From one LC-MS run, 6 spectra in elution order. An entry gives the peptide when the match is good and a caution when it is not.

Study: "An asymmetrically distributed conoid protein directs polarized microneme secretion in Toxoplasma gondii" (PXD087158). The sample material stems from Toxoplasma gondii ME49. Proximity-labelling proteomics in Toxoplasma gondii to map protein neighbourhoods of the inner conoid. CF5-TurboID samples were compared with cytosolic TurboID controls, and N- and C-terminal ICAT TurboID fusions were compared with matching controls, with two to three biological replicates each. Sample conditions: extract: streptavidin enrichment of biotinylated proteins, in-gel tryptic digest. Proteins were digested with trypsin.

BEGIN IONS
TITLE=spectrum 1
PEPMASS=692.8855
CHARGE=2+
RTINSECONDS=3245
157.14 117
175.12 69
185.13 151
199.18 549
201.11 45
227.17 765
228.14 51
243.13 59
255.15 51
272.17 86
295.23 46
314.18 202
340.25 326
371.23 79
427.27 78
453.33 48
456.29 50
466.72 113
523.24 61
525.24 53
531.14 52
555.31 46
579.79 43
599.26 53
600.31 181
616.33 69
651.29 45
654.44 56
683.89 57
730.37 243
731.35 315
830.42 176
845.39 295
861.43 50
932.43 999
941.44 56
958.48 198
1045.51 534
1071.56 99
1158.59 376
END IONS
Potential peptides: {"LIIISN[Deamidated]NC[Carbamidomethyl]PALR": "uncertain, 55%", "LIIISNN[Deamidated]C[Carbamidomethyl]PALR": "uncertain, 45%"}
The site of the modification is ambiguous.
Source protein: Ribosomal protein RPL30 (RPL30, A0A125YGX9)
Residues: 44-55
Peak assignments (top candidate): 175.12 is y1, 185.13 is int(AL), 199.18 is a2, 227.17 is b2, 340.25 is b3, 456.29 is y4, 466.72 is y8^2, 579.79 is y10^2, 616.33 is y5, 683.89 is precursor-H2O^2, 730.37 is y6, 845.39 is y7, 932.43 is y8, 1045.51 is y9, 1158.59 is y10

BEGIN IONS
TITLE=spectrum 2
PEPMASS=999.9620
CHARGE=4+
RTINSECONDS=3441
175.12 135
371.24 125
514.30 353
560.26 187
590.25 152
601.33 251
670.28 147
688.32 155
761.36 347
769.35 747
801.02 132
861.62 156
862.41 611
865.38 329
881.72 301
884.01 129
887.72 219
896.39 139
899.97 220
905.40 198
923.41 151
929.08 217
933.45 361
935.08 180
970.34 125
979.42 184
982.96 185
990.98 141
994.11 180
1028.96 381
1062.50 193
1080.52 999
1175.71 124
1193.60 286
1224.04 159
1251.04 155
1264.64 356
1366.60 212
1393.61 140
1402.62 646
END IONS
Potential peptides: {"HTDSSAAVPASSDMSERPMVSGSGTNTAAIFATC[Carbamidomethyl]SPLER as its M+1 isotope": "probable, 90%"}
Molecular formula: C163H263N49O62S3
Theoretical neutral mass: 3994.8095 Da
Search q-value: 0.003
Source protein: Transcription elongation factor A TFIIS (TCEA1, A0A125YM38)
Residues: 32-70
Peak assignments: 175.12 is y1, 514.30 is y4, 601.33 is y5, 670.28 is b7, 761.36 is y6, 769.35 is b8, 862.41 is y7, 865.38 is b17^2, 887.72 is b27^3, 905.40 is b18-NH3^2, 933.45 is y8, 935.08 is b29^3, 979.42 is b19^2, 1028.96 is b20^2, 1062.50 is y9-H2O, 1080.52 is y9, 1193.60 is y10, 1264.64 is y11, 1366.60 is b28^2, 1393.61 is b29-NH3^2

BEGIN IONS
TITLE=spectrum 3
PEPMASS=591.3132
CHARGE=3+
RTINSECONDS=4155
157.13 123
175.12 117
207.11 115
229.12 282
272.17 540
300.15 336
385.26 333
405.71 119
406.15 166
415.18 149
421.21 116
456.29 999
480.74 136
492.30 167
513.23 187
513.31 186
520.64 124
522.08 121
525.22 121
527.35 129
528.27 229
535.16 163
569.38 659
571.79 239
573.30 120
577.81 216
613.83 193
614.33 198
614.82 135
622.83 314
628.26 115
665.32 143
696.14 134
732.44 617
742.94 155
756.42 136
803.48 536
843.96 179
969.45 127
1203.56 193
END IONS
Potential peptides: {"LDALDPN[Deamidated]TQAYLALPR": "probable, 90%", "LDALDPNTQ[Deamidated]AYLALPR": "outside chance, 5%"}
The site of the modification is ambiguous.
Molecular formula: C79H126N20O26
Theoretical neutral mass: 1770.9152 Da
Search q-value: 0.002
Source protein: Acetyl-CoA carboxylase ACC1 (ACC1, S8FE00)
Residues: 1511-1526
Peak assignments (top candidate): 175.12 is y1, 229.12 is b2, 272.17 is y2, 300.15 is b3, 385.26 is y3, 415.18 is int(DALD), 456.29 is y4, 513.23 is int(PN[Deamidated]TQA), 528.27 is b5, 569.38 is y5, 613.83 is y11-H2O^2, 614.33 is y11-H2O^2+i, 622.83 is y11^2, 732.44 is y6, 803.48 is y7, 969.45 is b9, 1203.56 is b11

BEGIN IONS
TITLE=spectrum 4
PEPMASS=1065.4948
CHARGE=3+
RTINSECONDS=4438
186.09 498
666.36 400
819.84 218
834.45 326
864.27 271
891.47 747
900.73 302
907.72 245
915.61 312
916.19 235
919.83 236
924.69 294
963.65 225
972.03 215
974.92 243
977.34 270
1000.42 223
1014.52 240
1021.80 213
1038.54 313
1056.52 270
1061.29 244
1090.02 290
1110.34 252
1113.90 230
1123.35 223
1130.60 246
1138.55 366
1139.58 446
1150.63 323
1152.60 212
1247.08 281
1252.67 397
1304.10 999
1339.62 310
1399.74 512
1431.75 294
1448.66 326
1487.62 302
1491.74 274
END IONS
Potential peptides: {"GQLSMANC[Carbamidomethyl]GPN[Deamidated]TNSSQFFITFGPAPHLDGK": "uncertain, 40%", "GQLSMANC[Carbamidomethyl]GPNTN[Deamidated]SSQFFITFGPAPHLDGK": "uncertain, 40%", "GQLSMANC[Carbamidomethyl]GPNTNSSQ[Deamidated]FFITFGPAPHLDGK": "outside chance, 5%"}
The site of the modification is ambiguous.
Source protein: peptidylprolyl isomerase (TGME49_283850, S8F548)
Residues: 431-460
Peak assignments (top candidate): 186.09 is b2, 666.36 is y6, 834.45 is y8, 891.47 is y9, 1038.54 is y10, 1090.02 is y20^2, 1138.55 is y21^2, 1139.58 is y11, 1247.08 is y23^2, 1252.67 is y12, 1304.10 is y24^2, 1339.62 is y25^2, 1399.74 is y13, 1448.66 is y27^2

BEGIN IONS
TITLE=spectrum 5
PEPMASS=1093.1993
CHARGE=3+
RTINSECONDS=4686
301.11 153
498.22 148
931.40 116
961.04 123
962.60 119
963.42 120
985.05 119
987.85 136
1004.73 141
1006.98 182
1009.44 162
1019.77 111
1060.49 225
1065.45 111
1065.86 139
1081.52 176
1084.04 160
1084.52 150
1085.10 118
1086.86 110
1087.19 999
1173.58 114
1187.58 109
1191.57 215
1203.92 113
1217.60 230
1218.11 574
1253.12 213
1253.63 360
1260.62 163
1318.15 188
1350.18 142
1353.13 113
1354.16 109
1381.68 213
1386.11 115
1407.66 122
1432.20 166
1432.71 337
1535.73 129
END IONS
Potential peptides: {"QGDLTGAEAPLRTGVM[Oxidation]GAFQSLEEVQEVGDR as its M+1 isotope": "probable, 90%"}
Molecular formula: C137H222N40O51S
Theoretical neutral mass: 3275.5728 Da
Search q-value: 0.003
Source protein: Acetyl-CoA carboxylase ACC1 (ACC1, S8FE00)
Residues: 1353-1383
Peak assignments: 301.11 is b3, 498.22 is b5-NH3, 1060.49 is y9, 1086.86 is precursor-H2O^3, 1087.19 is precursor-NH3^3, 1173.58 is y10, 1217.60 is y22^2, 1218.11 is y22^2+i, 1253.12 is y23^2, 1253.63 is y23^2+i, 1260.62 is y11, 1381.68 is y26^2, 1407.66 is b27-NH3^2, 1432.20 is y27^2, 1432.71 is y27^2+i, 1535.73 is y13

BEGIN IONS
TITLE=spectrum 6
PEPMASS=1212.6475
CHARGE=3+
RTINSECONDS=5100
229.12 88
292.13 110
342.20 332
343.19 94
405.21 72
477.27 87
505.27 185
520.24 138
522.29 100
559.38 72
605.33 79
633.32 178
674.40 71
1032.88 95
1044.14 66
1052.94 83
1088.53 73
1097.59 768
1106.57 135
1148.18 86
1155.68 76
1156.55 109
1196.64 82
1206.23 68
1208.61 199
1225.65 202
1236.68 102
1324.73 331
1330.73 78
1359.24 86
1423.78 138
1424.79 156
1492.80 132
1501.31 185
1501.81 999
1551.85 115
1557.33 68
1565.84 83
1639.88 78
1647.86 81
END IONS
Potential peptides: {"IDLYQPSTGPGIRLDGAIGASGAVVQPYYDSLLVK as its M+2 isotope": "probable, 90%"}
Molecular formula: C165H261N41O51
Theoretical neutral mass: 3632.9090 Da
Source protein: pyruvate carboxylase (TGME49_284190, S8F846)
Residues: 577-611
Peak assignments: 229.12 is b2, 292.13 is int(YQ), 342.20 is b3, 405.21 is int(LYQ), 477.27 is a4, 505.27 is b4, 520.24 is int(DLYQ), 559.38 is y5, 605.33 is a5, 633.32 is b5, 1097.59 is y9, 1196.64 is y23^2, 1208.61 is y10-NH3, 1225.65 is y10, 1324.73 is y11, 1423.78 is y12, 1424.79 is y12+i, 1492.80 is y30-NH3^2, 1501.31 is y30^2, 1501.81 is y30^2+i, 1551.85 is y14